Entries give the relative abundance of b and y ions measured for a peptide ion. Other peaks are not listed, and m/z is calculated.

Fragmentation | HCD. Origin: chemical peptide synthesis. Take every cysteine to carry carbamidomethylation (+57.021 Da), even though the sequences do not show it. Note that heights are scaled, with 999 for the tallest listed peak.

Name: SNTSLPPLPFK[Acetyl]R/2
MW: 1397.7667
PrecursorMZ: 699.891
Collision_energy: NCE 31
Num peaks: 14
175.12 10 y1
202.08 60 b2
303.13 50 b3
390.16 20 b4
400.24 30 y6++
448.77 430 y7++
503.25 20 b5
589.35 90 y4
702.43 10 y5
799.48 100 y6
896.54 999 y7
1009.62 40 y8
1096.65 30 y9
1197.70 10 y10

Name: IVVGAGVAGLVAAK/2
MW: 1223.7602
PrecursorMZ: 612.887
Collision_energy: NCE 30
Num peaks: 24
147.11 144 y1
213.16 999 b2
218.15 72 y2
289.19 124 y3
312.23 103 b3
369.25 72 b4
388.26 113 y4
428.77 10 y10++
440.29 41 b5
457.28 10 y11++
497.31 82 b6
501.34 31 y5
506.81 124 y12++
558.36 237 y6
596.38 31 b7
629.40 453 y7
724.44 41 b9
728.47 103 y8
785.49 474 y9
837.52 21 b10
856.53 185 y10
913.55 762 y11
1012.61 669 y12
1111.68 21 y13

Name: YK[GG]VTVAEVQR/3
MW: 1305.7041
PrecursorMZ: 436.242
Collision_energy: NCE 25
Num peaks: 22
136.07 50 imm(Y)
175.12 120 y1
201.63 60 y3++
266.15 20 y4++
301.67 100 y5++
303.18 320 y2
303.67 30 b4++
351.20 20 y6++
353.20 20 b5++
388.72 10 b6++
402.25 819 y3
406.21 60 b2
453.24 50 b7++
505.28 90 b3
531.29 969 y4
602.33 999 y5
606.32 410 b4
701.39 80 y6
705.39 509 b5
776.43 190 b6
802.44 20 y7
905.47 100 b7

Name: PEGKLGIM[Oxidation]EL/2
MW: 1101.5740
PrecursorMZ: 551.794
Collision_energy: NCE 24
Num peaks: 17
132.10 220 y1
227.10 999 b2
261.14 140 y2
284.12 60 b3
408.18 290 y3
412.22 220 b4
421.73 90 b8++
486.25 200 b9++
525.30 190 b5
578.29 90 y5
582.32 50 b6
691.37 90 y6
695.41 160 b7
842.44 90 b8
876.49 310 y8
971.49 30 b9
1005.53 70 y9

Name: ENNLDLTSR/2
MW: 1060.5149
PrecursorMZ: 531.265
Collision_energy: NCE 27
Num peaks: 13
175.12 30 y1
244.09 120 b2
262.15 160 y2
358.14 100 b3
363.20 360 y3
409.72 20 y7++
466.74 20 y8++
471.22 30 b4
476.28 390 y4
591.31 999 y5
704.39 230 y6
818.44 290 y7
932.48 20 y8

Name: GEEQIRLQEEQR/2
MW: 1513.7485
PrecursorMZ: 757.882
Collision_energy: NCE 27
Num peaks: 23
175.12 240 y1
187.07 70 b2
303.18 919 y2
316.11 40 b3
432.22 320 y3
444.17 60 b4
479.76 20 y7++
536.30 30 y8++
542.28 20 b9++
557.26 40 b5
561.26 70 y4
600.33 370 y9++
606.80 20 b10++
664.85 999 y10++
689.32 90 y5
713.36 90 b6
729.37 50 y11++
802.41 200 y6
826.44 60 b7
954.50 80 b8
1083.54 290 b9
1212.59 659 b10
1340.64 160 b11

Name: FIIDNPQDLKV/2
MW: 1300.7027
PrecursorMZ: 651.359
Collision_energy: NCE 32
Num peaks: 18
118.09 10 y1
246.18 200 y2
261.16 999 b2
350.21 20 y6++
359.27 110 y3
374.24 30 b3
407.23 10 y7++
474.29 120 y4
489.27 50 b4
521.28 20 y9++
602.35 30 y5
603.31 30 b5
699.40 549 y6
813.45 290 y7
928.47 509 y8
943.45 30 b8
1041.56 869 y9
1154.64 50 y10

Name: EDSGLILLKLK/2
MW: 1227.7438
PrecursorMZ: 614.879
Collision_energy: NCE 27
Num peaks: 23
147.11 220 y1
245.08 240 b2
260.20 260 y2
332.11 60 b3
364.28 20 y6++
388.29 320 y3
389.13 90 b4
420.82 40 y7++
449.33 70 y8++
492.84 859 y9++
501.38 380 y4
502.21 240 b5
550.36 230 y10++
614.46 999 y5
727.54 859 y6
728.38 100 b7
840.63 130 y7
841.47 50 b8
897.65 210 y8
969.56 20 b9
984.68 300 y9
1082.65 90 b10
1099.71 40 y10

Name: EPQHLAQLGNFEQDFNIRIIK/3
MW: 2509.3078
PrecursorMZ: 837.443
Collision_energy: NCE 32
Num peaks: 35
147.11 602 y1
227.10 123 b2
260.20 287 y2
373.28 96 y3
452.29 164 y7++
492.22 137 b4
509.81 68 y8++
529.38 383 y4
573.84 178 y9++
605.30 287 b5
618.31 96 b11++
638.36 110 y10++
642.47 287 y5
676.34 246 b6
711.89 205 y11++
756.51 438 y6
768.91 68 y12++
797.42 246 y13++
804.40 274 b7
853.96 164 y14++
903.58 917 y7
917.48 96 b8
917.99 110 y15++
953.51 397 y16++
974.51 137 b9
1010.05 233 y17++
1018.60 999 y8
1069.52 123 b18++
1078.58 233 y18++
1088.55 178 b10
1146.66 999 y9
1275.71 616 y10
1422.77 150 y11
1536.82 68 y12
1593.84 260 y13

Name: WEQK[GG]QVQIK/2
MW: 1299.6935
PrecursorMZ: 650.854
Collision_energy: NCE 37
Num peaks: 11
147.11 999 y1
260.20 729 y2
316.13 410 b2
388.26 460 y3
444.19 120 b3
487.32 609 y4
615.38 549 y5
686.33 140 b4
857.52 420 y6
985.58 210 y7
1114.62 280 y8

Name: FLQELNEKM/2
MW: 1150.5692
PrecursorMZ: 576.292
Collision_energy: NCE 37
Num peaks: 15
150.06 220 y1
261.12 160 y4++
261.16 539 b2
278.15 999 y2
317.67 20 y5++
389.22 90 b3
407.20 300 y3
446.22 20 y7++
518.26 120 b4
521.24 679 y4
631.34 20 b5
634.32 490 y5
763.37 430 y6
891.42 440 y7
1004.51 170 y8

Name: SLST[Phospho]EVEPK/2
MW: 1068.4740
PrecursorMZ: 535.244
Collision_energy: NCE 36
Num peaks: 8
147.11 200 y1
201.12 330 b2
244.17 999 y2
288.16 40 b3
373.21 100 y3
472.28 150 y4
601.32 100 y5
869.37 40 y7

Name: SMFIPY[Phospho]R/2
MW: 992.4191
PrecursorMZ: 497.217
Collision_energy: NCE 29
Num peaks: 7
175.12 70 y1
219.08 330 b2
314.65 10 y4++
366.15 220 b3
515.20 999 y3
628.29 390 y4
775.35 749 y5

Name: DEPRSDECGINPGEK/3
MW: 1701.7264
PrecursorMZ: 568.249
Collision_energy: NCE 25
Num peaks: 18
245.08 220 b2
415.17 20 b7++
430.23 100 y4
437.71 70 y8++
495.19 30 b8++
523.70 30 b9++
544.27 160 y5
580.24 10 b10++
585.26 40 b5
657.36 50 y6
681.31 10 y12++
700.29 20 b6
714.38 210 y7
729.84 999 y13++
829.33 90 b7
874.41 50 y8
989.36 10 b8
1046.38 70 b9